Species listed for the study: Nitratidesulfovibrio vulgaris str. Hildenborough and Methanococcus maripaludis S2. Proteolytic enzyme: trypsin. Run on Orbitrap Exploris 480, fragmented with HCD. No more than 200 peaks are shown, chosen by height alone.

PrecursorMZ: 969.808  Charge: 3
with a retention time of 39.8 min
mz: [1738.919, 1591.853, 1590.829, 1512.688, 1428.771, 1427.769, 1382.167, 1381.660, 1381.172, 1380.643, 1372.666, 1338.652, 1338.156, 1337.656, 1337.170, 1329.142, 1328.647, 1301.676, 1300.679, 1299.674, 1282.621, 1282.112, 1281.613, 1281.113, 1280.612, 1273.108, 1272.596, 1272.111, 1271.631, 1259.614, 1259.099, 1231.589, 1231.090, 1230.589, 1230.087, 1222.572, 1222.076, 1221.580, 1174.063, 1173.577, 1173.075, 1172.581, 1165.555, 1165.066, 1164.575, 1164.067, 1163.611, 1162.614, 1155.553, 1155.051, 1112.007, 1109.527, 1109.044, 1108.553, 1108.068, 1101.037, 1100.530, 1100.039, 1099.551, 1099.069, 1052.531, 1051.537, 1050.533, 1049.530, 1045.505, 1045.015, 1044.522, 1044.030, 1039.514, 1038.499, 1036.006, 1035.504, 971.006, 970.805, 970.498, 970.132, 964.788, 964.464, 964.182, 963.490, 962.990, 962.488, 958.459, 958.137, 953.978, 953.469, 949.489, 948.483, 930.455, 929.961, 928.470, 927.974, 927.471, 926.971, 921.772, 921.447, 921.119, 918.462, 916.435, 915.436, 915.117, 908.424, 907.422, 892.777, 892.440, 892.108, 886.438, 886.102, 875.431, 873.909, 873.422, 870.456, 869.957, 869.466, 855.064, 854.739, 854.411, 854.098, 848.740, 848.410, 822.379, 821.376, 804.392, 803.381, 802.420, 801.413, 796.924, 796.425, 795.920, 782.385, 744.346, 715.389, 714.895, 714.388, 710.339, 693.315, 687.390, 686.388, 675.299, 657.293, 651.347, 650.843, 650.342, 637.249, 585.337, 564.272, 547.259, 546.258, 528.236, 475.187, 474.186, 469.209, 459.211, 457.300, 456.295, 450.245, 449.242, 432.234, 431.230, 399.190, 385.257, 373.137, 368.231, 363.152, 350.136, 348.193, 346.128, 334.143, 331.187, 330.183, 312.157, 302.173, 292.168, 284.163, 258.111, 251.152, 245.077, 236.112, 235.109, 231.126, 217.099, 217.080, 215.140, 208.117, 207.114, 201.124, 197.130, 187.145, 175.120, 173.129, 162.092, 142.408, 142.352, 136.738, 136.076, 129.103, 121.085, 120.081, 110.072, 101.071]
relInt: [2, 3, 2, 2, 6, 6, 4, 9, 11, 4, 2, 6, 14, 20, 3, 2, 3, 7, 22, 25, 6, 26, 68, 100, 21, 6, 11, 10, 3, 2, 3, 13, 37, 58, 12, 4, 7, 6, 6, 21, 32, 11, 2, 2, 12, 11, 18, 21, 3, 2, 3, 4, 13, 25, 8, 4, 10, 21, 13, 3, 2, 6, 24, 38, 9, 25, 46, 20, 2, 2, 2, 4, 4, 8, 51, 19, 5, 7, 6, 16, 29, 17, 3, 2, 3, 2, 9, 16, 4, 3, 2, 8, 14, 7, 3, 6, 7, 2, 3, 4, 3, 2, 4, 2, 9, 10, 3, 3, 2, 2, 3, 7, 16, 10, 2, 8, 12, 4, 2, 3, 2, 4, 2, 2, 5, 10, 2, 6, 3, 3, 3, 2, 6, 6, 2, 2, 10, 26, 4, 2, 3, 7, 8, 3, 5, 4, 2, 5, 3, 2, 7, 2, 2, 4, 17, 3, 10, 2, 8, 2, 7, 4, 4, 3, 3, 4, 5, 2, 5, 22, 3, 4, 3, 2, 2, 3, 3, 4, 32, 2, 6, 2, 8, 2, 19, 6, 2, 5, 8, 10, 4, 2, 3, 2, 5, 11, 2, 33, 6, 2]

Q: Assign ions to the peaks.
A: 101.071 (imm Q), 110.072 (imm H), 120.081 (imm F), 121.085 (imm F iso1), 136.076 (imm Y), 173.129 (int(SI-CO)), 175.120 (y1), 187.145 (int(IT-CO)), 197.130 (int(IT-H2O)), 201.124 (int(SI)), 207.114 (a2), 208.117 (a2 iso1), 215.140 (int(IT)), 217.099 (b2-H2O), 235.109 (b2), 236.112 (b2 iso1), 245.077 (int(DE)), 251.152 (int(HL)), 258.111 (int(EQ)), 284.163 (int(SIT-H2O)), 292.168 (int(YK)), 302.173 (int(SIT)), 330.183 (b3-H2O), 331.187 (b3-H2O iso1), 334.143 (int(ADF)), 346.128 (int(TDE)), 348.193 (b3), 350.136 (int(YAD)), 368.231 (y3-NH3), 373.137 (int(DEQ)), 385.257 (y3), 399.190 (int(TEAP)), 431.230 (b4-H2O), 432.234 (b4-H2O iso1), 449.242 (b4), 450.245 (b4 iso1), 456.295 (y4), 457.300 (y4 iso1), 459.211 (int(ITDE)), 474.186 (int(TDEQ)), 475.187 (int(TDEQ) iso1), 546.258 (b5-H2O), 547.259 (b5-H2O iso1), 564.272 (b5), 585.337 (y5), 650.342 (y11++), 650.843 (y11++ iso1), 651.347 (y11++ iso2), 675.299 (b6-H2O), 686.388 (y6), 687.390 (y6 iso1), 693.315 (b6), 714.388 (y12++), 714.895 (y12++ iso1), 795.920 (y13++), 796.425 (y13++ iso1), 796.924 (y13++ iso2), 801.413 (y7), 802.420 (y7 iso1), 821.376 (b7), 822.379 (b7 iso1), 918.462 (y15-NH3++), 926.971 (y15++), 927.471 (y15++ iso1), 927.974 (y15++ iso2), 928.470 (y15++ iso3), 948.483 (y8), 949.489 (y8 iso1), 953.978 (y16-NH3++), 962.488 (y16++), 962.990 (y16++ iso1), 963.490 (y16++ iso2), 1035.504 (y17-NH3++), 1036.006 (y17-NH3++ iso1), 1044.030 (y17++), 1044.522 (y17++ iso1), 1045.015 (y17++ iso2), 1049.530 (y9), 1050.533 (y9 iso1), 1051.537 (y9 iso2), 1052.531 (y9 iso3), 1162.614 (y10), 1163.611 (y10 iso1), 1164.067 (y19-NH3++), 1164.575 (y19-NH3++ iso1), 1172.581 (y19++), 1221.580 (y20-NH3++), 1222.076 (y20-NH3++ iso1), 1222.572 (y20-NH3++ iso2), 1230.087 (y20++), 1280.612 (y21++), 1299.674 (y11), 1300.679 (y11 iso1), 1301.676 (y11 iso2), 1328.647 (y22-NH3++), 1329.142 (y22-NH3++ iso1), 1427.769 (y12), 1428.771 (y12 iso1), 1590.829 (y13)

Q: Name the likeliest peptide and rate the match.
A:
  FSITDEQYADFYKHLTFDTEAPLR [very high]

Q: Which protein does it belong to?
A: Chaperone protein HtpG (htpG, Q728G0, Nitratidesulfovibrio vulgaris), residues 233 to 256.